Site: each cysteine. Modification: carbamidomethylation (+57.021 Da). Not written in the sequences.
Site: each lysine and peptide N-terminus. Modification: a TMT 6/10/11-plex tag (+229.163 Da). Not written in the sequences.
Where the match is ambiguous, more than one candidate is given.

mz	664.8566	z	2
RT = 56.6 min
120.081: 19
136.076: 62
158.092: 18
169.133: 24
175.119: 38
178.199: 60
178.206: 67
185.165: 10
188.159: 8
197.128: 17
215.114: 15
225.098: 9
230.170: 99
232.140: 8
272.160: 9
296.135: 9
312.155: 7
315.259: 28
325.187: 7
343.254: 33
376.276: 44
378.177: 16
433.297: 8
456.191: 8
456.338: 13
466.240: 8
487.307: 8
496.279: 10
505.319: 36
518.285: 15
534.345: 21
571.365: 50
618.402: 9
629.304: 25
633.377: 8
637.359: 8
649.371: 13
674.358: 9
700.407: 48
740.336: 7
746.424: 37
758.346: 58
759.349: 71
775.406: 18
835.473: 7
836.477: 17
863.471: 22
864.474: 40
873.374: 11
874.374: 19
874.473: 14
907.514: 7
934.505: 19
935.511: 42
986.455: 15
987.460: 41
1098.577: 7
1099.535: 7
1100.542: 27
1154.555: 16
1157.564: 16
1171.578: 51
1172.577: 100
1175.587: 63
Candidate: LIDEYAYGR
Certainty: very strong
Elemental formula: C58[13C]4H94N13[15N]O18
Theoretical neutral mass: 1327.6975 Da
Intensity explained: 37%
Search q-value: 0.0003
Protein's organism: Mus musculus
Observed mass: 1327.699 Da
Residues whose order the peaks leave open: none
Labelled peaks:
120.081: 19 n/a
136.076: 62 Imm-Y
158.092: 18 y1-NH3
169.133: 24 n/a
175.119: 38 y1
178.199: 60 n/a
178.206: 67 n/a
185.165: 10 n/a
188.159: 8 n/a
197.128: 17 n/a
215.114: 15 y2-NH3
225.098: 9 n/a
230.170: 99 cleaved tag
232.140: 8 y2
272.160: 9 n/a
296.135: 9 n/a
312.155: 7 n/a
315.259: 28 a1
325.187: 7 n/a
343.254: 33 b1
376.276: 44 n/a
378.177: 16 y3-NH3
433.297: 8 n/a
456.191: 8 n/a
456.338: 13 b2
466.240: 8 y4
487.307: 8 n/a
496.279: 10 n/a
505.319: 36 n/a
518.285: 15 n/a
534.345: 21 n/a
571.365: 50 b3
618.402: 9 n/a
629.304: 25 y5
633.377: 8 n/a
637.359: 8 n/a
649.371: 13 n/a
674.358: 9 n/a
700.407: 48 b4
740.336: 7 y6-H2O
746.424: 37 n/a
758.346: 58 y6
759.349: 71 n/a
775.406: 18 n/a
835.473: 7 a5
836.477: 17 n/a
863.471: 22 b5
864.474: 40 n/a
873.374: 11 y7
874.374: 19 n/a
874.473: 14 n/a
907.514: 7 n/a
934.505: 19 b6
935.511: 42 n/a
986.455: 15 y8
987.460: 41 n/a
1098.577: 7 n/a
1099.535: 7 n/a
1100.542: 27 n/a
1154.555: 16 n/a
1157.564: 16 n/a
1171.578: 51 n/a
1172.577: 100 n/a
1175.587: 63 n/a

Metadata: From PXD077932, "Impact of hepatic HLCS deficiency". The sample material stems from Mus musculus. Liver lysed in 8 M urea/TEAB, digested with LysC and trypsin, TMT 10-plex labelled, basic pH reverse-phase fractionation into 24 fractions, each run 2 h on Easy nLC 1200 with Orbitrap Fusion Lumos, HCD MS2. Experimental condition: run type: fraction series; material: liver; genotype: Hlcs floxed; time: 24 h fasted; tmt mix: eGFP-injected control and iCre-injected Hlcs liver knockout; fraction: 14. Digested with trypsin. Mass spectrometer Orbitrap Fusion Lumos, fragmentation HCD.